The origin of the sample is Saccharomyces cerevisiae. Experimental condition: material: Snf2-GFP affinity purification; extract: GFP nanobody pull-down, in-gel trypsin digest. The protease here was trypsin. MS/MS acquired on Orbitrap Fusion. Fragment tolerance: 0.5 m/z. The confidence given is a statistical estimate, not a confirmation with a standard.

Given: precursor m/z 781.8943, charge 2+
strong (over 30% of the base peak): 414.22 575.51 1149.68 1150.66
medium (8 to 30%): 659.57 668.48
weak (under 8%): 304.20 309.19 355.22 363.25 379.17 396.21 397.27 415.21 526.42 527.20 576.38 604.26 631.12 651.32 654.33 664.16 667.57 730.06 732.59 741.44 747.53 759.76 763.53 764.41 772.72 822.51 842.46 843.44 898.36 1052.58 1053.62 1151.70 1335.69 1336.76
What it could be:
- NIE(cam)PPLTSQYSTR (prob. 90%)
Molecular formula: C67H107N19O24
Precursor error: +0.3 ppm
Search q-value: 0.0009
Taxon: Saccharomyces cerevisiae
Residues the ladder does not order: N1-I2, P5-L6, S11-R13
Labelled peaks: 363.25 is y3 | 396.21 is b3-H2O | 397.27 is b3-NH3 | 414.22 is b3 | 415.21 is b3 13C | 526.42 is y4 | 575.51 is y10 2+ | 654.33 is y5 | 659.57 is y11-H2O 2+ | 668.48 is y11 2+ | 741.44 is y6 | 822.51 is b7 | 842.46 is y7 | 843.44 is y7 13C | 1052.58 is y9 | 1053.62 is y9 13C | 1149.68 is y10 | 1150.66 is y10 13C | 1335.69 is y11 | 1336.76 is y11 13C